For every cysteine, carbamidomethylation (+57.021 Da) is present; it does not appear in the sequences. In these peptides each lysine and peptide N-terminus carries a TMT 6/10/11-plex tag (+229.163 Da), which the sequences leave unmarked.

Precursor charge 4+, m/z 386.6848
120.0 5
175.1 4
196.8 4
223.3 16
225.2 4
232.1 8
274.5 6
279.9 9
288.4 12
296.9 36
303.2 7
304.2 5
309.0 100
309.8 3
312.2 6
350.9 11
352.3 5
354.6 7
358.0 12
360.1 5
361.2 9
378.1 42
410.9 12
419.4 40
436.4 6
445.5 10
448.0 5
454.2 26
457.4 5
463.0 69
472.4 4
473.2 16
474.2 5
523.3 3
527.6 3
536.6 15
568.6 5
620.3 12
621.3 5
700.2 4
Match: GWFSHNCNHR (high, 95%)
Modifications: only the fixed ones
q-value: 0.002
Protein's organism: Homo sapiens
Peak labels: 120.0 [immonium F] | 175.1 [y1] | 279.9 [y6+++] | 309.0 [y7+++] | 312.2 [y2] | 350.9 [y5++] | 358.0 [y8+++] | 419.4 [y6++] | 463.0 [y7++] | 473.2 [b2] | 474.2 [b2 iso1] | 536.6 [y8++] | 620.3 [b3] | 621.3 [b3 iso1] | 700.2 [y5]

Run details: The sample was taken from Homo sapiens. BALF supernatant filtered, concentrated, albumin/IgG depleted, acetone precipitated, FASP trypsin digestion, TMT 10-plex labelling, pooled, C18 StageTip high-pH fractionation (10 fractions); nanoLC C18, Orbitrap Fusion Lumos, positive DDA SPS-MS3. The sample was digested using trypsin. Which instrument and fragmentation? Orbitrap Fusion Lumos and CID. Fragment m/z values are accurate only to about 0.5.